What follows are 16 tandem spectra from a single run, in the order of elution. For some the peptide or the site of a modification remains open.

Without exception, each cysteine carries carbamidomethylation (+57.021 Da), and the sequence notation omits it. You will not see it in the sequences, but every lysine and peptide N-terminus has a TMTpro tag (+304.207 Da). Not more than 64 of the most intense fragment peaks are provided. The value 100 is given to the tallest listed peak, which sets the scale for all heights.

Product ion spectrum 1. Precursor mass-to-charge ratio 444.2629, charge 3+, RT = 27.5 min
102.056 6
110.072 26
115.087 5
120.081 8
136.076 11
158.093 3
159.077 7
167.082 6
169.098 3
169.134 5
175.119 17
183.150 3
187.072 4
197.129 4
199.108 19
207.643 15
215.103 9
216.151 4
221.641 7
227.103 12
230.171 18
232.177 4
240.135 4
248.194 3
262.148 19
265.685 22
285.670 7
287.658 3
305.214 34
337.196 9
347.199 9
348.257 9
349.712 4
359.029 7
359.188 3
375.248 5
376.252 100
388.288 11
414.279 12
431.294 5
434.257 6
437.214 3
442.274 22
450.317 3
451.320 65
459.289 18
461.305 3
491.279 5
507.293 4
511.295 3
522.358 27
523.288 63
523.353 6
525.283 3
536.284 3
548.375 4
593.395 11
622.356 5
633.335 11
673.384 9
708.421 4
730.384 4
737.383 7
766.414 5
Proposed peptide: AM(ox)VDAAK at M+1
Match probability: 99%
Modified residues: oxidation on M2
Monoisotopic mass: 1328.7619 Da
Intensity explained: 47%
Neutral mass: 1329.767 Da (M+1 peak)
Residues the ladder does not order: none
What each peak is:
* 305.214 = whole tag
* 348.257 = a1
* 376.252 = b1
* 451.320 = y1
* 459.289 = b2-CH4SO
* 522.358 = y2
* 523.288 = b2
* 593.395 = y3
* 622.356 = b3
* 673.384 = b4-CH4SO
* 708.421 = y4
* 737.383 = b4

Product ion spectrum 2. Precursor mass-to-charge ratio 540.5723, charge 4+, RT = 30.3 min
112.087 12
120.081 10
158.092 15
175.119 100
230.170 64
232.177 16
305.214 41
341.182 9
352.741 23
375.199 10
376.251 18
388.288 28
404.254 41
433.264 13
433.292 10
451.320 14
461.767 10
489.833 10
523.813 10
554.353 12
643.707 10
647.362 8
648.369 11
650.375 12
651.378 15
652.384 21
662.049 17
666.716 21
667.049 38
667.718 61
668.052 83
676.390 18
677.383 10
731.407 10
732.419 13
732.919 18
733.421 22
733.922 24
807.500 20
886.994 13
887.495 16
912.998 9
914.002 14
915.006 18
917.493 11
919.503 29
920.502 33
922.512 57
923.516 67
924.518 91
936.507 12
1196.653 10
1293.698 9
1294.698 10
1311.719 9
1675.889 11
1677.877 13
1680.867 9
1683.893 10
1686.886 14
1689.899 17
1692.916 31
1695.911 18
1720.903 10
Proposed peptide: QKLEEDKAER at M+1
Match probability: 99%
Modified residues: only the fixed ones
Monoisotopic mass: 2157.2575 Da
Intensity explained: 23%
Neutral mass: 2158.260 Da (M+1 peak)
Residues the ladder does not order: Q1-K2, A8-E9
What each peak is:
* 112.087 = immonium R-NH3
* 158.092 = y1-NH3
* 175.119 = y1
* 305.214 = whole tag
* 375.199 = y3
* 404.254 = y4++
* 433.292 = b2++
* 461.767 = y5++
* 489.833 = b3++
* 554.353 = b4++
* 676.390 = b6++
* 677.383 = internal-EDK
* 807.500 = y4
* 1293.698 = y8
* 1294.698 = y8 isotope

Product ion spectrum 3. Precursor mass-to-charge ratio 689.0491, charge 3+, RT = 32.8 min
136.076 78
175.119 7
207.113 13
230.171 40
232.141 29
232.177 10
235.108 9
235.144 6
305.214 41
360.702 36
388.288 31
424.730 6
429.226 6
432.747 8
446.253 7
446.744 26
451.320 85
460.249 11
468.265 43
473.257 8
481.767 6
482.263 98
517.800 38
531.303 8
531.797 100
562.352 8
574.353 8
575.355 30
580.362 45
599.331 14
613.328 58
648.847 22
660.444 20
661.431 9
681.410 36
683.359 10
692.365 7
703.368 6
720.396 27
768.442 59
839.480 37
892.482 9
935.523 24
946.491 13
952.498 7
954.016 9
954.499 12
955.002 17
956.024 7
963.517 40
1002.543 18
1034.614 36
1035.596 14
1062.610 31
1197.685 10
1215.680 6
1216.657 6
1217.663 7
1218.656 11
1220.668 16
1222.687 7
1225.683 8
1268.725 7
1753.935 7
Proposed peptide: RSGDATAVYASTEK at M+1
Match probability: 99%
Modified residues: only the fixed ones
Monoisotopic mass: 2063.1144 Da
Intensity explained: 62%
Neutral mass: 2064.125 Da (M+1 peak)
Residues the ladder does not order: R1-D4, A5-T6
What each peak is:
* 136.076 = immonium Y
* 207.113 = internal-YA-CO
* 235.108 = internal-YA
* 305.214 = whole tag
* 360.702 = b4++
* 446.744 = b6++
* 451.320 = y1
* 473.257 = b7-H2O++
* 482.263 = b7++
* 531.797 = b8++
* 562.352 = y2-H2O
* 580.362 = y2
* 613.328 = b9++
* 648.847 = b10++
* 681.410 = y3
* 683.359 = b11-H2O++
* 692.365 = b11++
* 703.368 = b4-NH3
* 720.396 = b4
* 768.442 = y4
* 839.480 = y5
* 892.482 = b6
* 935.523 = a7
* 946.491 = b7-NH3
* 963.517 = b7
* 1002.543 = y6

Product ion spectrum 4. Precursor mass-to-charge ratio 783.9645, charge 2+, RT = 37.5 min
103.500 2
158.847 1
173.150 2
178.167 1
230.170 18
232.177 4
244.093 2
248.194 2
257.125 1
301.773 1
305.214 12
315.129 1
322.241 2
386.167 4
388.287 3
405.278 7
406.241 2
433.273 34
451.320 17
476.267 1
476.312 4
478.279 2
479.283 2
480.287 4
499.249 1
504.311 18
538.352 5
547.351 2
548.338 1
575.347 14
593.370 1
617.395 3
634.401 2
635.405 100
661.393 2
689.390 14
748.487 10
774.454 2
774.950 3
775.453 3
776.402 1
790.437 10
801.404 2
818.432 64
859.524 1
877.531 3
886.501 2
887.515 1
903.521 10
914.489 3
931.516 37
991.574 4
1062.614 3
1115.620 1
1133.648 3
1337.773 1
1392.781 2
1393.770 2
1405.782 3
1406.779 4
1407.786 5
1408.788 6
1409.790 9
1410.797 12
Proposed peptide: QAANEIPSK at M+1
Match probability: 99%
Modified residues: only the fixed ones
Monoisotopic mass: 1564.9070 Da
Intensity explained: 79%
Neutral mass: 1565.914 Da (M+1 peak)
Residues the ladder does not order: none
What each peak is:
* 244.093 = internal-NE
* 257.125 = internal-AAN
* 305.214 = whole tag
* 315.129 = internal-ANE
* 386.167 = internal-AANE
* 405.278 = a1
* 433.273 = b1
* 451.320 = y1
* 476.312 = a2
* 504.311 = b2
* 538.352 = y2
* 547.351 = a3
* 575.347 = b3
* 617.395 = y3-H2O
* 635.405 = y3
* 661.393 = a4
* 689.390 = b4
* 748.487 = y4
* 774.454 = p-H2O++
* 774.950 = p-NH3++
* 775.453 = p-NH3++ isotope
* 790.437 = a5
* 801.404 = b5-NH3
* 818.432 = b5
* 859.524 = y5-H2O
* 877.531 = y5
* 903.521 = a6
* 914.489 = b6-NH3
* 931.516 = b6
* 991.574 = y6
* 1062.614 = y7
* 1133.648 = y8

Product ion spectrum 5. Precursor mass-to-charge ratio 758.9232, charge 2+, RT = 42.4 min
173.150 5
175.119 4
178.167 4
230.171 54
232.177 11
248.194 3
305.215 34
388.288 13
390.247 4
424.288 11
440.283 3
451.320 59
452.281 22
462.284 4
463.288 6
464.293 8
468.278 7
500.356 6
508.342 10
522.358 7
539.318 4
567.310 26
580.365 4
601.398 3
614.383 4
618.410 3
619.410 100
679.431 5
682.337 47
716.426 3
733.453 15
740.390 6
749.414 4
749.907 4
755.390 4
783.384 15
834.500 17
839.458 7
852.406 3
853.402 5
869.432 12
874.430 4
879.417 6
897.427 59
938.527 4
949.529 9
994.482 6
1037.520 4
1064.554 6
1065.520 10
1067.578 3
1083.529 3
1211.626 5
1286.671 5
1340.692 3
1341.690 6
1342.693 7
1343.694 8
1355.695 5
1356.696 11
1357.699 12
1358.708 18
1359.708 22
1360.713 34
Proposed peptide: FDDTNPAK at M+1
Match probability: 99%
Modified residues: only the fixed ones
Monoisotopic mass: 1514.8226 Da
Intensity explained: 60%
Neutral mass: 1515.832 Da (M+1 peak)
Residues the ladder does not order: none
What each peak is:
* 305.215 = whole tag
* 424.288 = a1
* 451.320 = y1
* 452.281 = b1
* 522.358 = y2
* 539.318 = a2
* 567.310 = b2
* 601.398 = y3-H2O
* 619.410 = y3
* 682.337 = b3
* 716.426 = y4-NH3
* 733.453 = y4
* 749.414 = p-H2O++
* 749.907 = p-NH3++
* 755.390 = a4
* 783.384 = b4
* 834.500 = y5
* 869.432 = a5
* 879.417 = b5-H2O
* 897.427 = b5
* 949.529 = y6
* 994.482 = b6
* 1037.520 = a7
* 1064.554 = y7
* 1065.520 = b7

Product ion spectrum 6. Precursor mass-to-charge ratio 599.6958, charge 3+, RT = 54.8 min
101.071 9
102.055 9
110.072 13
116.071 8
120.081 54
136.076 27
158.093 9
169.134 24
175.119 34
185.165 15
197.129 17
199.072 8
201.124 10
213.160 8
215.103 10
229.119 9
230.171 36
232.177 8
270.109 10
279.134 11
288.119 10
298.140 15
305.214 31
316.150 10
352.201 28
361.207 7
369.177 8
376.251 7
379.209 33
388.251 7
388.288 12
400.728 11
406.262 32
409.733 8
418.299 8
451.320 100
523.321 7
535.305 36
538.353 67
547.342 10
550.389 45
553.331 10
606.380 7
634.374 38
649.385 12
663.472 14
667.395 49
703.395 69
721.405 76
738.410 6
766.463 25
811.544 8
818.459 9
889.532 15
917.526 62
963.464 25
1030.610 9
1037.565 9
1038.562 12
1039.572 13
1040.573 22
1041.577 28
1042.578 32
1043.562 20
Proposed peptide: TEVSPVIVESK at M+1
Match probability: 99%
Modified residues: only the fixed ones
Monoisotopic mass: 1795.0588 Da
Intensity explained: 54%
Neutral mass: 1796.066 Da (M+1 peak)
Residues the ladder does not order: none
What each peak is:
* 102.055 = immonium E
* 169.134 = internal-PV-CO
* 185.165 = internal-VI-CO
* 197.129 = internal-PV
* 201.124 = internal-EV-CO
* 213.160 = internal-VI
* 229.119 = internal-EV
* 298.140 = internal-EVS-H2O
* 305.214 = whole tag
* 316.150 = internal-EVS
* 406.262 = b1
* 451.320 = y1
* 535.305 = b2
* 538.353 = y2
* 606.380 = a3
* 634.374 = b3
* 649.385 = y3-H2O
* 667.395 = y3
* 703.395 = b4-H2O
* 721.405 = b4
* 766.463 = y4
* 818.459 = b5
* 889.532 = a6
* 917.526 = b6
* 1030.610 = b7

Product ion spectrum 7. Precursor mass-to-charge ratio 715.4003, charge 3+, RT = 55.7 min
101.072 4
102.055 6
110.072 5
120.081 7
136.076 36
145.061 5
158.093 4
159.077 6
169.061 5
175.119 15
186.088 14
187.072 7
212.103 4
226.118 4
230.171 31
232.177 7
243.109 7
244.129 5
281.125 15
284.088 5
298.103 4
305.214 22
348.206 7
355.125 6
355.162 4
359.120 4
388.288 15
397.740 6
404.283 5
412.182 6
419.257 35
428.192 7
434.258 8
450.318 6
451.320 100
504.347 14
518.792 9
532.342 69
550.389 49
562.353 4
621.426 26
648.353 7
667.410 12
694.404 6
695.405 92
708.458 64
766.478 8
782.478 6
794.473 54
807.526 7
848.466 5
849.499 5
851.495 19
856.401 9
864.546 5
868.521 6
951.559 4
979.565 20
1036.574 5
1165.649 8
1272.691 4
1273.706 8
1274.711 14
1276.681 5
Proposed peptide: NIYVGQGEN(deam)GVSAVK
Match probability: 90%
Modified residues: deamidation on N9
Monoisotopic mass: 2143.1770 Da
Intensity explained: 72%
Neutral mass: 2143.179 Da
Residues the ladder does not order: E8-N9
What each peak is:
* 101.072 = immonium Q
* 102.055 = immonium E
* 136.076 = immonium Y
* 158.093 = internal-GQ-CO
* 159.077 = internal-SA
* 169.061 = internal-GE-H2O
* 186.088 = internal-GQ
* 187.072 = internal-GE
* 226.118 = internal-GVS-H2O
* 243.109 = internal-GQG
* 244.129 = internal-GVS
* 305.214 = whole tag
* 359.120 = internal-GEN(deam)G
* 419.257 = b1
* 451.320 = y1
* 504.347 = a2
* 532.342 = b2
* 550.389 = y2
* 621.426 = y3
* 667.410 = a3
* 695.405 = b3
* 708.458 = y4
* 766.478 = a4
* 794.473 = b4
* 807.526 = y5
* 851.495 = b5
* 864.546 = y6
* 1036.574 = b7
* 1165.649 = y9
* 1276.681 = y10-NH3

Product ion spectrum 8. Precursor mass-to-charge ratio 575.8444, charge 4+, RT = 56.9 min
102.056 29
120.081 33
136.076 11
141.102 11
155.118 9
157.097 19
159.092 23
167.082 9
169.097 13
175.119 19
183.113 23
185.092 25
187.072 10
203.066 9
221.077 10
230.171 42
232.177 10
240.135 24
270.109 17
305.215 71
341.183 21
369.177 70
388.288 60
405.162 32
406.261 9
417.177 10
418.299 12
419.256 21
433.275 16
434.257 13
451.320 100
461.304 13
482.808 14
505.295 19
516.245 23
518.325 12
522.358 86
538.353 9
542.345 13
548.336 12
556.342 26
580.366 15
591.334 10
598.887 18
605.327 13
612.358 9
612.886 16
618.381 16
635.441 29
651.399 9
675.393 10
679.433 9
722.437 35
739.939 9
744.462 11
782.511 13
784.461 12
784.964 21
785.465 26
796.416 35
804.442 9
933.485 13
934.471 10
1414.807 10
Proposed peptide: EAIGEELKVPSSK at M+1
Match probability: 90%
Modified residues: only the fixed ones
Monoisotopic mass: 2298.3616 Da
Intensity explained: 24%
Neutral mass: 2299.348 Da (M+1 peak)
Residues the ladder does not order: G4-E5, L7-K8, P10-S11
What each peak is:
* 102.056 = immonium E
* 305.215 = whole tag
* 406.261 = a1
* 434.257 = b1
* 451.320 = y1
* 505.295 = b2
* 538.353 = y2
* 618.381 = b3
* 722.437 = y4
* 739.939 = b8++
* 804.442 = b5
* 933.485 = b6

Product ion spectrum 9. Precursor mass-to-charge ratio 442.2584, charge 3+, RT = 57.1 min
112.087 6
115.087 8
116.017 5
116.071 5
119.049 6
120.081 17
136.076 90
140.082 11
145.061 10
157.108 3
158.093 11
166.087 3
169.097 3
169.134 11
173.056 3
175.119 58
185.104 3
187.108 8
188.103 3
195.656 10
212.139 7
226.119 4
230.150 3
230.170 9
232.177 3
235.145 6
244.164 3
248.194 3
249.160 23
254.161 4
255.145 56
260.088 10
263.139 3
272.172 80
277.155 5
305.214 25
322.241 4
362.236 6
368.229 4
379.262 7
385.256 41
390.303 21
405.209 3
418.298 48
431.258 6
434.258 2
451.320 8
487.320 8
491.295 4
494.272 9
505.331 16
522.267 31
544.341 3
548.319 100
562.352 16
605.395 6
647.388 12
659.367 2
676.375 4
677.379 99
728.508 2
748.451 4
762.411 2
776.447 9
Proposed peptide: ISGDVYIPR at M+1
Match probability: 99%
Modified residues: only the fixed ones
Monoisotopic mass: 1322.7519 Da
Intensity explained: 78%
Protein: V-type proton ATPase catalytic subunit A (VHA-A, O23654)
Neutral mass: 1323.753 Da (M+1 peak)
Residues the ladder does not order: none
What each peak is:
* 112.087 = immonium R-NH3
* 136.076 = immonium Y
* 145.061 = internal-SG
* 157.108 = y1-H2O
* 158.093 = y1-NH3
* 173.056 = internal-GD
* 175.119 = y1
* 235.145 = internal-VY-CO
* 249.160 = internal-YI-CO
* 254.161 = y2-H2O
* 255.145 = y2-NH3
* 260.088 = internal-SGD
* 263.139 = internal-VY
* 272.172 = y2
* 277.155 = internal-YI
* 305.214 = whole tag
* 368.229 = y3-NH3
* 385.256 = y3
* 390.303 = a1
* 418.298 = b1
* 487.320 = b2-H2O
* 505.331 = b2
* 544.341 = b3-H2O
* 548.319 = y4
* 562.352 = b3
* 647.388 = y5
* 659.367 = b4-H2O
* 677.379 = b4
* 748.451 = a5
* 762.411 = y6
* 776.447 = b5

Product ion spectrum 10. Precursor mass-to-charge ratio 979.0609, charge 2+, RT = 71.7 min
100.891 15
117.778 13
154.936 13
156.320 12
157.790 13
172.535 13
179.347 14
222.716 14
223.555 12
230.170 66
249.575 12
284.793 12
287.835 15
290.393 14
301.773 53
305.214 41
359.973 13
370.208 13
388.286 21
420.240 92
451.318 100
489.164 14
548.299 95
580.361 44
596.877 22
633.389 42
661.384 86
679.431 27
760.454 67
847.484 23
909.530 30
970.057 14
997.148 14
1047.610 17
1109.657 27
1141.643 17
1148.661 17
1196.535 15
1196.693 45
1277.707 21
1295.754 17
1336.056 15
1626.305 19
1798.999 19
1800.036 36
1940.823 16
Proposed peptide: DQIVSSLTEVEK at M+1
Match probability: 99%
Modified residues: only the fixed ones
Monoisotopic mass: 1955.1072 Da
Intensity explained: 61%
Neutral mass: 1956.107 Da (M+1 peak)
Residues the ladder does not order: S6-L7
What each peak is:
* 305.214 = whole tag
* 420.240 = b1
* 451.318 = y1
* 548.299 = b2
* 580.361 = y2
* 633.389 = a3
* 661.384 = b3
* 679.431 = y3
* 760.454 = b4
* 847.484 = b5
* 909.530 = y5
* 970.057 = p-NH3++
* 1047.610 = b7
* 1109.657 = y7
* 1148.661 = b8
* 1196.693 = y8
* 1277.707 = b9
* 1295.754 = y9

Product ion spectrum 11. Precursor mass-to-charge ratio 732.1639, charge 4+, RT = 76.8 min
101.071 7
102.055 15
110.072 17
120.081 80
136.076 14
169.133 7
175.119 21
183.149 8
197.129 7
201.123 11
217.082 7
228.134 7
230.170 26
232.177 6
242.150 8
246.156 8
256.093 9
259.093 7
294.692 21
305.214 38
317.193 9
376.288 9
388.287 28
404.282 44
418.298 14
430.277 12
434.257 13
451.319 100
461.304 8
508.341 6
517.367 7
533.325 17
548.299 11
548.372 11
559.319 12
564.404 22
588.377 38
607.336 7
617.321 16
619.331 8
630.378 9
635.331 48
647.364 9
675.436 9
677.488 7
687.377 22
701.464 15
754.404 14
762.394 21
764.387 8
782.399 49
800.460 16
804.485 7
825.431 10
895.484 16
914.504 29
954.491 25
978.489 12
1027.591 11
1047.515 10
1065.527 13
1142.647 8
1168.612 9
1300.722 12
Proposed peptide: VENDTDSLEELKELLHK at M+1
Match probability: 99%
Modified residues: only the fixed ones
Monoisotopic mass: 2923.6324 Da
Intensity explained: 32%
Neutral mass: 2924.626 Da (M+1 peak)
Residues the ladder does not order: T5-L14
What each peak is:
* 102.055 = immonium E
* 110.072 = immonium H
* 294.692 = y2++
* 305.214 = whole tag
* 376.288 = a1
* 404.282 = b1
* 451.319 = y1
* 533.325 = b2
* 588.377 = y2
* 647.364 = b3
* 675.436 = internal-ELK
* 701.464 = y3
* 762.394 = b4

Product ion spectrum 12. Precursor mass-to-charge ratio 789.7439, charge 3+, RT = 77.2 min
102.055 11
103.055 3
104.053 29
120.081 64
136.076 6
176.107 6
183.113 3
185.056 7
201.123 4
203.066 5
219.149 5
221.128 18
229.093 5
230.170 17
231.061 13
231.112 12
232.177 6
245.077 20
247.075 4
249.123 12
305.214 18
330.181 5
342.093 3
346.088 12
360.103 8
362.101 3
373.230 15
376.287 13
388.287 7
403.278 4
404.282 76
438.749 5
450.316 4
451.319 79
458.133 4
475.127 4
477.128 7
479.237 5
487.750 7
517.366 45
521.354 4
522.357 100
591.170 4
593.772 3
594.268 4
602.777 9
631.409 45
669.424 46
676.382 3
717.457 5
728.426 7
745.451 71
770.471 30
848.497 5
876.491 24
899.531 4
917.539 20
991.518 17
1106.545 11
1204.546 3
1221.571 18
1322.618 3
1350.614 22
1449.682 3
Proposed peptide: VLNNMDDDEVFTFAK at M+1
Match probability: 99%
Modified residues: only the fixed ones
Monoisotopic mass: 2365.2121 Da
Intensity explained: 87%
Neutral mass: 2366.210 Da (M+1 peak)
Residues the ladder does not order: none
What each peak is:
* 102.055 = immonium E
* 104.053 = immonium M
* 120.081 = immonium F
* 203.066 = internal-DD-CO
* 221.128 = internal-FT-CO
* 229.093 = internal-NN
* 231.061 = internal-DD
* 231.112 = internal-FT-H2O
* 245.077 = internal-DE
* 247.075 = internal-MD
* 249.123 = internal-FT
* 305.214 = whole tag
* 342.093 = internal-DDE-H2O
* 346.088 = internal-DDD
* 360.103 = internal-DDE
* 362.101 = internal-MDD
* 376.287 = a1
* 404.282 = b1
* 451.319 = y1
* 475.127 = internal-DDDE
* 477.128 = internal-MDDD
* 517.366 = b2
* 522.357 = y2
* 631.409 = b3
* 669.424 = y3
* 717.457 = a4
* 728.426 = b4-NH3
* 745.451 = b4
* 770.471 = y4
* 848.497 = a5
* 876.491 = b5
* 899.531 = y5-H2O
* 917.539 = y5
* 991.518 = b6
* 1106.545 = b7
* 1204.546 = b8-NH3
* 1221.571 = b8
* 1322.618 = a9
* 1350.614 = b9
* 1449.682 = b10

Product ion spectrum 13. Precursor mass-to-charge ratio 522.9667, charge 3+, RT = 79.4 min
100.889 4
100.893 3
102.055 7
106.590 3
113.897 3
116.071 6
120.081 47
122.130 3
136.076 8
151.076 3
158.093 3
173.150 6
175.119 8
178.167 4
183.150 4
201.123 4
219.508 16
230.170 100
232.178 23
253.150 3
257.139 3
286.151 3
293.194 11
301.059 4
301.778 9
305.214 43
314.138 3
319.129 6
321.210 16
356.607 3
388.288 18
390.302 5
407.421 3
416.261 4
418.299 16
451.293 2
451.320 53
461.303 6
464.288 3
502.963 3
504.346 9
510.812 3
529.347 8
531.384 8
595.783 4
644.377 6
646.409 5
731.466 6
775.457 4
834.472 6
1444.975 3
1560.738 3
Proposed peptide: LLDEFDLLQR at M+1
Match probability: 98%
Modified residues: only the fixed ones
Monoisotopic mass: 1564.8785 Da
Intensity explained: 31%
Neutral mass: 1565.878 Da (M+1 peak)
Residues the ladder does not order: L8-Q9
What each peak is:
* 102.055 = immonium E
* 120.081 = immonium F
* 158.093 = y1-NH3
* 175.119 = y1
* 286.151 = y2-NH3
* 305.214 = whole tag
* 390.302 = a1
* 416.261 = y3
* 418.299 = b1
* 529.347 = y4
* 531.384 = b2
* 644.377 = y5
* 646.409 = b3
* 775.457 = b4

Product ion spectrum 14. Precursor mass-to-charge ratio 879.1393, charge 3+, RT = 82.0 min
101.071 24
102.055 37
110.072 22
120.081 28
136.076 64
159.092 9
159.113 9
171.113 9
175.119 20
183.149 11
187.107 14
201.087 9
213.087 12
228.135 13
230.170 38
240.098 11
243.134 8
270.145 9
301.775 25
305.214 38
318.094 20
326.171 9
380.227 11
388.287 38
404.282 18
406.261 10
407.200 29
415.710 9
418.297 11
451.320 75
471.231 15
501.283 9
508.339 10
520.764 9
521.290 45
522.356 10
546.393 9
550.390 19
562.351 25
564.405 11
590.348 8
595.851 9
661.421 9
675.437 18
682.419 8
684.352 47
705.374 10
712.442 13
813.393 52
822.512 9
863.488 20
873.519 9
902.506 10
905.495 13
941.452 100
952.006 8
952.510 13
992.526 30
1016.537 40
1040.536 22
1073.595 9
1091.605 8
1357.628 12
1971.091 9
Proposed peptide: TDYEQVSDDIKELATSVI at M+1
Match probability: 99%
Modified residues: only the fixed ones
Monoisotopic mass: 2633.3933 Da
Intensity explained: 45%
Neutral mass: 2634.396 Da (M+1 peak)
Residues the ladder does not order: S7-D9, I10-K11, L13-I18
What each peak is:
* 101.071 = immonium Q
* 102.055 = immonium E
* 136.076 = immonium Y
* 305.214 = whole tag
* 318.094 = internal-SDD
* 406.261 = b1
* 521.290 = b2
* 661.421 = internal-DIK
* 675.437 = internal-IKE
* 684.352 = b3
* 705.374 = y16+++
* 813.393 = b4
* 902.506 = y14-H2O++
* 941.452 = b5
* 952.006 = b11++
* 952.510 = b11++ isotope
* 1016.537 = b12++
* 1040.536 = b6
* 1357.628 = b9

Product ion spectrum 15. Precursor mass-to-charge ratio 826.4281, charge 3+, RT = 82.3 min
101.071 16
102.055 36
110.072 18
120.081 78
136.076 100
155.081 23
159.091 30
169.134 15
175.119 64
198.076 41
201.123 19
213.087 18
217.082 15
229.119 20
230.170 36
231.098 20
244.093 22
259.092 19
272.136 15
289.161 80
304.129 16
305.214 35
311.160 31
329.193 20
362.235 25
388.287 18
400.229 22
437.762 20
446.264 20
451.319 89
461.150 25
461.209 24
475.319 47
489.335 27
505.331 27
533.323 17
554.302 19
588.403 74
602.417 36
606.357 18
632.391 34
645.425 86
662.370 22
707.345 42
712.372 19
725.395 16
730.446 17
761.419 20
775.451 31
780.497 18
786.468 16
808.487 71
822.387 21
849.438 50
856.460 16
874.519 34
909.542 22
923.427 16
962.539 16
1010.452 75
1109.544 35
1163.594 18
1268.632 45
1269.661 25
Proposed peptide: IDELVEEAVEFADASPQPGR at M+1
Match probability: 70%
Neutral mass: 2476.262 Da (M+1 peak)
What each peak is:
* 101.071 = immonium Q
* 102.055 = immonium E
* 120.081 = immonium F
* 175.119 = y1
* 305.214 = whole tag
* 329.193 = y3
* 505.331 = a2
* 533.323 = b2
* 554.302 = y5
* 662.370 = b3
* 712.372 = y7
* 775.451 = b4
* 874.519 = b5

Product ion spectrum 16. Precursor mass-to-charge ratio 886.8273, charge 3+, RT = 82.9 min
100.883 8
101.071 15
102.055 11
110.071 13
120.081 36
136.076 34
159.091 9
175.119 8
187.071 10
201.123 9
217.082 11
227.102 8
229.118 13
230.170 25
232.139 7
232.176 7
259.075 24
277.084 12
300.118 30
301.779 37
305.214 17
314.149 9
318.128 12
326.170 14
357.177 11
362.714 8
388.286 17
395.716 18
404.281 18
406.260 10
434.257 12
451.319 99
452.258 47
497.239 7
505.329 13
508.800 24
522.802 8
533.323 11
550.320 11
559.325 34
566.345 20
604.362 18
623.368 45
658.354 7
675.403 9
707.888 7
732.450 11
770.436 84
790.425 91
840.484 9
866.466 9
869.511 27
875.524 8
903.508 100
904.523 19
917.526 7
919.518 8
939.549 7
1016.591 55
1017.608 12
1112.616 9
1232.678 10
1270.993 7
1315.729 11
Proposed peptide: EVAADLITDTVLDQVFGDK at M+1
Match probability: 99%
Modified residues: only the fixed ones
Monoisotopic mass: 2656.4457 Da
Intensity explained: 59%
Neutral mass: 2657.460 Da (M+1 peak)
Residues the ladder does not order: T8-D9, T10-Q14
What each peak is:
* 101.071 = immonium Q
* 102.055 = immonium E
* 120.081 = immonium F
* 187.071 = internal-AD
* 201.123 = internal-TV
* 217.082 = internal-TD
* 229.118 = internal-DL
* 300.118 = internal-TDT-H2O
* 305.214 = whole tag
* 318.128 = internal-TDT
* 357.177 = internal-LDQ
* 406.260 = a1
* 434.257 = b1
* 451.319 = y1
* 505.329 = a2
* 533.323 = b2
* 566.345 = y2
* 604.362 = b3
* 623.368 = y3
* 675.403 = b4
* 770.436 = y4
* 790.425 = b5
* 869.511 = y5
* 903.508 = b6
* 1016.591 = b7
* 1232.678 = b9

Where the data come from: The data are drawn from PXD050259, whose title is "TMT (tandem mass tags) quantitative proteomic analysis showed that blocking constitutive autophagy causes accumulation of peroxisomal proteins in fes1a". Sample organism: Arabidopsis thaliana. The study asks how autophagy contributes to acquired thermotolerance in Arabidopsis lacking the HSP70 co-chaperone FES1a. atg7 and atg7 fes1a seedlings were heat-acclimated, exposed to lethal heat stress and allowed to recover for 24 h, with unstressed seedlings as controls, in three biological replicates. Proteomes were compared by TMT quantitative proteomics. Conditions of this sample: material: seedlings; medium: MS solid medium. The enzyme used for digestion was trypsin. Fragmentation: HCD; instrument: Q Exactive HF.